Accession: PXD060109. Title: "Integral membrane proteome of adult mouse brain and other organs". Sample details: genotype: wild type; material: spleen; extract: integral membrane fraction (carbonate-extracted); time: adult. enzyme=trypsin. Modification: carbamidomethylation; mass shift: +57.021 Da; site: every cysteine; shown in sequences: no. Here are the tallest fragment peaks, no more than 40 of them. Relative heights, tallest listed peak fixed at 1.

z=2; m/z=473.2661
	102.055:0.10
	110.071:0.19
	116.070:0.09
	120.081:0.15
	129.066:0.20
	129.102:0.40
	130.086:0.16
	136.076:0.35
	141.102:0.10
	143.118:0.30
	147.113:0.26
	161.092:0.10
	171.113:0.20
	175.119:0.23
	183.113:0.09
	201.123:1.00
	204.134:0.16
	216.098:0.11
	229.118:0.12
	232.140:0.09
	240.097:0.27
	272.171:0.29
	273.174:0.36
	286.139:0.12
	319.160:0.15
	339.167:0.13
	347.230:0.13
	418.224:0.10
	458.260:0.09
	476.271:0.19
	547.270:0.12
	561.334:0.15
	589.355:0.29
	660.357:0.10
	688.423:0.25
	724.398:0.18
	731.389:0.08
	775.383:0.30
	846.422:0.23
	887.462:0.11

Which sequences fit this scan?
EQVLETVK (0.99)

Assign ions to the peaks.
147.11 y_1+ | 347.23 y_3+ | 476.27 y_4+ | 589.36 y_5+ | 688.42 y_6+ | 129.10 y_1-H2O+ | 130.09 y_1-NH3+ | 458.26 y_4-H2O+ | 240.10 b_2-H2O+ | 339.17 b_3-H2O+ | 102.06 a_1+

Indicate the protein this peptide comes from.
Glutamyl aminopeptidase (Enpep, P16406), residues 917 to 924.

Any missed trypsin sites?
The peptide contains none.

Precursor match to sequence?
m/z calculated: 473.2662. Resulting error: -0.2 ppm.